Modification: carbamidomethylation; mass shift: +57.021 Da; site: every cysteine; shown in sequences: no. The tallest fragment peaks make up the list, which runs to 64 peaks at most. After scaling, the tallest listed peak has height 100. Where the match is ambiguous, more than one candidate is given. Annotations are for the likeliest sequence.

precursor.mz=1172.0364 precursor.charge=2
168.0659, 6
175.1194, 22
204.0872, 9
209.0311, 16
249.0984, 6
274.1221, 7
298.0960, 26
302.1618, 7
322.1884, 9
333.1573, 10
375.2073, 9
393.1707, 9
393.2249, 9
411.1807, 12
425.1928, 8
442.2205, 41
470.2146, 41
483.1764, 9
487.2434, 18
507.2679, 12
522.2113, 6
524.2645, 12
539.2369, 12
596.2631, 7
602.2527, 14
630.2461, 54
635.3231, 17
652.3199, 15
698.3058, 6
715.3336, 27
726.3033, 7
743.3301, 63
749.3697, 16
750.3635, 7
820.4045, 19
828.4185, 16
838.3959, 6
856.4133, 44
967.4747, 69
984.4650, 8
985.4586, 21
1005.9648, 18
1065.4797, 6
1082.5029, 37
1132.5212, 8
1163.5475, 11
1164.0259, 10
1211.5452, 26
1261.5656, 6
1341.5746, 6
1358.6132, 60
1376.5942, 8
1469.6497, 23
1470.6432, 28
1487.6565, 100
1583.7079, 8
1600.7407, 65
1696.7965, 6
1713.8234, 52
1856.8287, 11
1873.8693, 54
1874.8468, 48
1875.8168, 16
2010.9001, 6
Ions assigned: 1487.6565: y12, 967.4747: y8, 1600.7407: y13, 743.3301: b6, 1358.6132: y11, 630.2461: b5, 1873.8693: y15, 1713.8234: y14, 856.4133: b7, 442.2205: a4, 470.2146: b4, 1082.5029: y9, 1470.6432: y12-H2O isotope, 715.3336: a6, 1211.5452: y10, 298.0960: internal HC, 1469.6497: y12-H2O, 175.1194: y1, 985.4586: b8, 820.4045: y7, 1005.9648: y16 2+, 635.3231: y5, 828.4185: a7, 749.3697: y6, 602.2527: a5, 507.2679: y4, 539.2369: internal QHCL, 411.1807: internal HCL, 524.2645: internal HCLI, 1856.8287: y15-NH3, 333.1573: b3, 322.1884: y2, 393.2249: y3, 483.1764: internal GQHC, 1132.5212: b9, 1583.7079: y13-NH3, 1376.5942: b11, 726.3033: b6-NH3, 274.1221: internal CL, 1261.5656: b10, 1696.7965: y14-NH3, 838.3959: b7-H2O, 1065.4797: y9-NH3, 2010.9001: y16
Putative peptide: FGQHCLIQ(deam)FEDFANQNAFR
Match probability: 0.99
PTMs: deamidation on Q8; Elemental formula: C105H147N29O31S; Theoretical neutral mass: 2342.0539 Da; Precursor error: +1.9 ppm; Bonds covered: 16 of 18; Measured neutral mass: 2342.058 Da

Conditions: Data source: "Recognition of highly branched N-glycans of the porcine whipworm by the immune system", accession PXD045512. Species of origin: Trichuris suis. SDS-PAGE band excised, reduced, alkylated, in-gel trypsin digestion; nano-LC on Acclaim PepMap C18 (25 cm) with acetonitrile/formic acid gradient; Q Exactive HF Orbitrap, positive mode, top-10 HCD data-dependent acquisition. Enzymatic digestion was performed using trypsin.